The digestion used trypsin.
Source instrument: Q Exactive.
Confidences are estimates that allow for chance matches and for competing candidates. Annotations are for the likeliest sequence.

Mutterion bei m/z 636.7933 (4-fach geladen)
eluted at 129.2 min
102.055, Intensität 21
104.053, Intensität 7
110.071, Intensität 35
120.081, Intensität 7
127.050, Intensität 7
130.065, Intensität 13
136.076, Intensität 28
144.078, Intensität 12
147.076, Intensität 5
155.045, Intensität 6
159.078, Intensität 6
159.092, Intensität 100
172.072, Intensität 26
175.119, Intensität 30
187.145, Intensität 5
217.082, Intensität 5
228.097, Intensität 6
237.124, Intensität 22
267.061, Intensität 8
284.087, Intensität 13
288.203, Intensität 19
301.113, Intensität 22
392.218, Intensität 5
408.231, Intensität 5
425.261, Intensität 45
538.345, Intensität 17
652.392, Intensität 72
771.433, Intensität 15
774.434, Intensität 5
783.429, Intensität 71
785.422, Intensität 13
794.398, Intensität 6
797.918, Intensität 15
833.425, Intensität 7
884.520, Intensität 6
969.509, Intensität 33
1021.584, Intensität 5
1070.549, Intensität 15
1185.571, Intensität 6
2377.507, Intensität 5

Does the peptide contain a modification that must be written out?
Yes, report carbamidomethylation on C12.

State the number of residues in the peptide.
It has 21 residues.

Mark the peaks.
102.055: Imm-E, 104.053: Imm-M, 110.071: Imm-H, 136.076: Imm-Y, 144.078: a2, 155.045: b2-17, 159.092: Imm-W, 172.072: b2, 175.119: y1, 217.082: internal DT, 284.087: b3-17, 288.203: y2, 301.113: b3, 392.218: y6(2+), 408.231: y3-17, 425.261: y3, 538.345: y4, 652.392: y5, 783.429: y6, 969.509: y7, 1070.549: y8, 1185.571: y9

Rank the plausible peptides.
{"NGETYNGHLVNC(cam)DTWMNIHLR": "firm"}

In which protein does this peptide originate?
U6 snRNA-associated Sm-like protein LSm4 (LSM4, A0A059Q081, Saccharum hybrid), residues 62 to 82.

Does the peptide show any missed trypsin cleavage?
Zero missed sites.

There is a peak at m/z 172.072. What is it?
That's b2 at m/z 172.072, in other words the first 2 residues (NG), charge 1+.